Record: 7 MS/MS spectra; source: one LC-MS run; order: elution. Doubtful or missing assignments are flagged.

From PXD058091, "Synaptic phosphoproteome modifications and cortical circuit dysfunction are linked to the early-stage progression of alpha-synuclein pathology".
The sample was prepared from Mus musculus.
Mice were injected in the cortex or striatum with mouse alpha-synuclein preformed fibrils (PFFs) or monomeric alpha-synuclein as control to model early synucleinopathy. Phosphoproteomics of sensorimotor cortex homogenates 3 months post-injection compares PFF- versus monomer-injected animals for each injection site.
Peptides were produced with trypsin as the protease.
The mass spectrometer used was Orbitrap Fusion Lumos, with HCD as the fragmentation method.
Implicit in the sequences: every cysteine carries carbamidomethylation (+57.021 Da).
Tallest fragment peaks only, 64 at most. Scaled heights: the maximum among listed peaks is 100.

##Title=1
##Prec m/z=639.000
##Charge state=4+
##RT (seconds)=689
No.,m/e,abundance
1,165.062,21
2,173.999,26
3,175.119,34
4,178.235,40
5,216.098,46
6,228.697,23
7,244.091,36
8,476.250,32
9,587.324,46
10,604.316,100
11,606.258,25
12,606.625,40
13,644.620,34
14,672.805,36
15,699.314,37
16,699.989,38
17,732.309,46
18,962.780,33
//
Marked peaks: y1 +R 175.119, y6 587.324, y11(2+) 604.316, b2 +NE 244.091, a2 216.098
Candidates, best first:
1) NEEDEGHS[Phospho]NSS[Phospho]PRHTEAAAAQR | very low, 35%
2) NEEDEGHSNS[Phospho]S[Phospho]PRHTEAAAAQR | very low, 20%

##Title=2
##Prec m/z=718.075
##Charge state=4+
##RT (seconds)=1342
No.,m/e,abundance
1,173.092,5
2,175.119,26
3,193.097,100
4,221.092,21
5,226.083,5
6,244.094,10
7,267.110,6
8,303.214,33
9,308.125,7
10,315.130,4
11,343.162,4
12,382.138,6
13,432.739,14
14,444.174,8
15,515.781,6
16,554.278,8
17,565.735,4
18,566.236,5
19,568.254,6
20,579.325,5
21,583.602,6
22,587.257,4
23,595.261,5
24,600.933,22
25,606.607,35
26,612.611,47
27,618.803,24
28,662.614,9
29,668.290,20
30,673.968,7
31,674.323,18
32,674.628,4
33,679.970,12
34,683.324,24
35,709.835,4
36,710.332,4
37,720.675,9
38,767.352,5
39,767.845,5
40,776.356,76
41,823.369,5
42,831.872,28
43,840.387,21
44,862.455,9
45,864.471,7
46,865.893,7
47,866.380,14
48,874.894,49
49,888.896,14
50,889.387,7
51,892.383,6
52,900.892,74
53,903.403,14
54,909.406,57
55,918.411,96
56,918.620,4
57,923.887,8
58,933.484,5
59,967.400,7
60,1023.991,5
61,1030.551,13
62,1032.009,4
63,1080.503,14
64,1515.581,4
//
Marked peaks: y1 +R 175.119, y2 +K 303.214, y7 862.455, y9 +PA 1030.551, y9(2+) 515.781, y19(2+) 1032.009, y21(3+) +PS[Phospho] 776.356, b3 +AEN 315.130, b4 +E 444.174, a2 173.092
Candidates, best first:
1) AENEVPS[Phospho]PASSHHSSNQPASLTEEKR | moderate, 70%
2) AENEVPSPAS[Phospho]SHHSSNQPASLTEEKR | very low, 5%
3) AENEVPSPASS[Phospho]HHSSNQPASLTEEKR | very low, 5%
4) AENEVPSPASSHHS[Phospho]SNQPASLTEEKR | very low, 5%
Protein: Membrane-associated guanylate kinase, WW and PDZ domain-containing protein 1 (Magi1, Q6RHR9) | Taxon: Mus musculus

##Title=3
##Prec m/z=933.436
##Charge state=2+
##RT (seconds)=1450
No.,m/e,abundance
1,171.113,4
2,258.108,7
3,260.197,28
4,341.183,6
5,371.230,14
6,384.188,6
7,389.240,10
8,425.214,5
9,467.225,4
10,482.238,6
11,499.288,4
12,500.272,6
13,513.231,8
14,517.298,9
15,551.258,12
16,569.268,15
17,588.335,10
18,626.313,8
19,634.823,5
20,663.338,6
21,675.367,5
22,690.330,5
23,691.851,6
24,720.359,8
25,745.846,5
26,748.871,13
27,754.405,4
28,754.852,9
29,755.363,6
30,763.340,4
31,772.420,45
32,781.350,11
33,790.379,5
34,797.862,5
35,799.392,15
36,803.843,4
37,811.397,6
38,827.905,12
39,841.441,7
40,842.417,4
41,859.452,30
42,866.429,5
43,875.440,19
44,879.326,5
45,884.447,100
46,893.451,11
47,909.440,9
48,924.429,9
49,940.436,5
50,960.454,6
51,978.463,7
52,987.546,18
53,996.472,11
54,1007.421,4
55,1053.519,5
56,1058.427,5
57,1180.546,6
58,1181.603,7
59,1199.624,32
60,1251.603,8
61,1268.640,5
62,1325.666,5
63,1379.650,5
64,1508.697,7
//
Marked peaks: y2 +LK 260.197, y3 +E 389.240, y4 +Q 517.298, y5 +A 588.335, y6 +S 675.367, y7 +P 772.420, y8 +S 859.452, y9 +K 987.546, y11 +PD 1199.624, y16(2+) 797.862, b2 +LG 171.113, b10 879.326, b11 +K 1007.421, b17(2+) 803.843, y3-H2O 371.230, y4-H2O 499.288, y4-NH3 500.272, y7-H2O 754.405, y8-H2O 841.441, y12-H3PO4 1268.640, y12-H3PO4(2+) 634.823, y13-H3PO4 1325.666, y13-H3PO4(2+) 663.338, y14-H3PO4(2+) 691.851, y15-H3PO4(2+) 720.359, y16-H3PO4(2+) 748.871, y17-H3PO4(2+) 799.392, y18-H3PO4(2+) 827.905, b6-H2O 425.214, b7-H2O 482.238, b8-H3PO4 569.268, b10-H3PO4 781.350, b11-H3PO4 909.440, b12-H3PO4 996.472, b15-H3PO4 1251.603, b16-H3PO4 1379.650, b16-H3PO4(2+) 690.330, b17-H3PO4 1508.697, b17-H3PO4(2+) 754.852, b18-H3PO4(2+) 811.397, prec-H3PO4(2+) 884.447, prec-H2O(2+) 924.429, internal-QE 258.108, internal-PDK 341.183, internal-PSAQ 384.188, internal-PSAQE 513.231, internal-PSAQEL 626.313
Candidates, best first:
1) LGTGGGGS[Phospho]PDKSPSAQELK | very high, 99%
Share of listed intensity explained: 83% | Bonds covered: 11 of 18 | Protein: E3 ubiquitin-protein ligase CHIP (Stub1, Q9WUD1) | Taxon: Mus musculus

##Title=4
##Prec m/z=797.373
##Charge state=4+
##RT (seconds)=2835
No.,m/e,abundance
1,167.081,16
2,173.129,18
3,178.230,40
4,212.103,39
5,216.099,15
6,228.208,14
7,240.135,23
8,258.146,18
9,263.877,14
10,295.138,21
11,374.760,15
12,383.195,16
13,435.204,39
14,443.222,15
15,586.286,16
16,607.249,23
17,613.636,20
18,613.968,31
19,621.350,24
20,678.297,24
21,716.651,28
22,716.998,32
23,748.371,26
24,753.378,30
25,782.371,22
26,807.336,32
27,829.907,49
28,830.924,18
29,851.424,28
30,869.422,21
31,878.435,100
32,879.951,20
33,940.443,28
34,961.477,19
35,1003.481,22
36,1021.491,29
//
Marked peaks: y4 435.204, y6 +GD 607.249, y7 +A 678.297, y8 +E 807.336, y16(2+) 829.907, y17(2+) +P 878.435, y20(3+) +PNT[Phospho] 716.651, b2 +EK 258.146, b7 782.371, b9 +SA 940.443, y17-H2O(2+) 869.422, b2-H2O 240.135, b10-H2O 1021.491, internal-PN 212.103, internal-QS 216.099, internal-PPST 383.195
Candidates, best first:
1) EKSPPDQSAVPNT[Phospho]PPSTPVKLEEAGDGCAK | moderate, 75%
2) EKSPPDQS[Phospho]AVPNTPPSTPVKLEEAGDGCAK | very low, 5%

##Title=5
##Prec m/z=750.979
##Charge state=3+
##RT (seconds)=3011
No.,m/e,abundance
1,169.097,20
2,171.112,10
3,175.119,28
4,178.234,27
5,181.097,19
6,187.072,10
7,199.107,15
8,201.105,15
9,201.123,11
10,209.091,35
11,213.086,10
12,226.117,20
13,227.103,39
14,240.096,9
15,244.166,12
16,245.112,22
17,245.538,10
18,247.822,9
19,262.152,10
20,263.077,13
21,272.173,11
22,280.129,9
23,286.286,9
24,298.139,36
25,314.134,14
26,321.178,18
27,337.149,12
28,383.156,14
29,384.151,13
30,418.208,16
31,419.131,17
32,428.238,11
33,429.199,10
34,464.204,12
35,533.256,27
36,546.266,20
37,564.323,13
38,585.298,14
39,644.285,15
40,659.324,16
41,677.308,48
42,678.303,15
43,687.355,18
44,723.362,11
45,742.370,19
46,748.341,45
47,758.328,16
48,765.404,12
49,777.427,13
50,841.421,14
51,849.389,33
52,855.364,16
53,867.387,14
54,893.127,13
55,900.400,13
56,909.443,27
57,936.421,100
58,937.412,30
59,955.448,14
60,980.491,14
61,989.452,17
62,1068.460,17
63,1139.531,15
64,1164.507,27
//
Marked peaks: y1 +R 175.119, y3 +NE 418.208, y4 +Q 546.266, y5 +M 677.308, y6 +A 748.341, y7 +T 849.389, y8 +S 936.421, y10 +PM 1164.507, b2-NH3 226.117, b9-H3PO4 989.452
Candidates, best first:
1) NKSVS[Phospho]PT[Phospho]VNPMSTAMQNER | low, 45%
2) NKS[Phospho]VS[Phospho]PTVNPMSTAMQNER | very low, 35%
3) NKS[Phospho]VSPT[Phospho]VNPMSTAMQNER | very low, 10%
Protein: Bone morphogenetic protein receptor type-2 (Bmpr2, O35607) | Taxon: Mus musculus

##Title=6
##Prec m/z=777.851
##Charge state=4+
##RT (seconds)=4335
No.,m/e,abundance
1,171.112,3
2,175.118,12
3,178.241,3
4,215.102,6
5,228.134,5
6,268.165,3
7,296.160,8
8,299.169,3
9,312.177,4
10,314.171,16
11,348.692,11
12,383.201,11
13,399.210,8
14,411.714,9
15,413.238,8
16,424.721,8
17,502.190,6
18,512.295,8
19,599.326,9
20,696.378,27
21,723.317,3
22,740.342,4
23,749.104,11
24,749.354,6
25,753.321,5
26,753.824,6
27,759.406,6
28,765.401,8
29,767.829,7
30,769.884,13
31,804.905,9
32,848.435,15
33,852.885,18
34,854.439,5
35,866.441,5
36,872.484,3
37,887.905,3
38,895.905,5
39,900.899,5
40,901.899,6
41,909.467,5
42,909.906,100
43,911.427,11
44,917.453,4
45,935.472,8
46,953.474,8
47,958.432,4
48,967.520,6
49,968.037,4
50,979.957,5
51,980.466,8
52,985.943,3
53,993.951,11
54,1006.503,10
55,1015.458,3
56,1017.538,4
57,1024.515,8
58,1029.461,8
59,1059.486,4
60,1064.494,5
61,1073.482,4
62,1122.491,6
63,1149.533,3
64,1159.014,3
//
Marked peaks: y1 +R 175.118, y2 +H 312.177, y3 +S 399.210, y4 +L 512.295, y5 +S 599.326, y6 +P 696.378, y6(2+) 348.692, y10 1122.491, y7-H3PO4 765.401, y7-H3PO4(2+) 383.201, y8-H3PO4 866.441, y9-H3PO4 953.474, y10-H3PO4 1024.515
Candidates, best first:
1) AT[Phospho]VVVEATEPEPSGSIGNPAASTS[Phospho]PSLSHR | low, 40%
2) ATVVVEATEPEPSGS[Phospho]IGNPAASTS[Phospho]PSLSHR | very low, 20%
3) ATVVVEATEPEPS[Phospho]GSIGNPAASTS[Phospho]PSLSHR | very low, 15%
4) ATVVVEAT[Phospho]EPEPSGSIGNPAASTS[Phospho]PSLSHR | very low, 15%
Protein: Microtubule-associated protein 1B (Map1b, P14873) | Taxon: Mus musculus

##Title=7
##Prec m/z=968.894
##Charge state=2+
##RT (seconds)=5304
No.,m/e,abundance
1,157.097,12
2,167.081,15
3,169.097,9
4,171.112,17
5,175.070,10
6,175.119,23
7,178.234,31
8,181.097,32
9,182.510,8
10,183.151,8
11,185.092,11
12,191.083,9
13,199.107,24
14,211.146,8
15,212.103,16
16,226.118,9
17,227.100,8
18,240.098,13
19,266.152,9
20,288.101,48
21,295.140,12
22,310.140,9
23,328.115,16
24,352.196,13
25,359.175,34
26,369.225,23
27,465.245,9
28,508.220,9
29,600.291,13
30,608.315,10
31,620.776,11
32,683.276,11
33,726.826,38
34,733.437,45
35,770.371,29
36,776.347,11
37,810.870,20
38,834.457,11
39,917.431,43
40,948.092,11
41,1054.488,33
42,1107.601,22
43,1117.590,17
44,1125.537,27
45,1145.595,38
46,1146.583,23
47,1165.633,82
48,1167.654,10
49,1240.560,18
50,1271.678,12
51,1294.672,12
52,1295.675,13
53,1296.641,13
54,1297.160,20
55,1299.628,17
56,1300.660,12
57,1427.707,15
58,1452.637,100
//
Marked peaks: y1 +R 175.119, y6 770.371, y7 +F 917.431, y8 +H 1054.488, y9 +A 1125.537, y10 +D 1240.560, y10(2+) 620.776, y12 +PD 1452.637, y12(2+) 726.826, y13(2+) +V 776.347, y14-H3PO4(2+) 810.870, b3-H3PO4 288.101, a2 191.083, internal-PDD 328.115, internal-PDDAHF 683.276
Candidates, best first:
1) SMS[Phospho]VPDDAHFSMMVFR | high, 85%
2) S[Phospho]MSVPDDAHFSMMVFR | very low, 10%
Share of listed intensity explained: 37% | Bonds covered: 8 of 15 | Protein: SH3 and multiple ankyrin repeat domains protein 1 (Shank1, D3YZU1) | Taxon: Mus musculus